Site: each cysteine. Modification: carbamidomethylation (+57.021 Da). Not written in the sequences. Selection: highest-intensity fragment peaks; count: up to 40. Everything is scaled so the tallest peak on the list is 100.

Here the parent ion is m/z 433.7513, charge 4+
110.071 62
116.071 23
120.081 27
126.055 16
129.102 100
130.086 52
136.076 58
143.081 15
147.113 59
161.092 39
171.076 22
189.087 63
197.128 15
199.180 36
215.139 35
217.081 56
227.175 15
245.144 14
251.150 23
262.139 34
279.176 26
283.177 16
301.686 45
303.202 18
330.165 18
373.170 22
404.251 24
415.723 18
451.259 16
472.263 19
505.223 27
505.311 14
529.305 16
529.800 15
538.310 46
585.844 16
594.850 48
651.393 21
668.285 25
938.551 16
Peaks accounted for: imm H at 110.071; y1-H2O at 129.102; y1-NH3 at 130.086; y1 at 147.113; a2 at 161.092; b2-H2O at 171.076; b2 at 189.087; internal LI-CO at 199.180; internal SE at 217.081; internal LI at 227.175; internal LH at 251.150; y3 at 303.202; internal SEL at 330.165; y4 at 404.251; y9-NH3++ at 529.800; y9++ at 538.310; y10-H2O++ at 585.844; y10++ at 594.850; y11++ at 651.393; y8 at 938.551
Sequence: TSELILHQRLHTGVK (confident, 99%)
Modifications: none | Elemental formula: C76H130N24O22 | Error: -1.8 ppm | Order not fixed by the main ion series: T1-S2, E3-L4, Q8-H11, G13-V14

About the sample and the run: Conditions of this sample: run type: standard. Fragmentation: HCD. Source: synthetic peptides.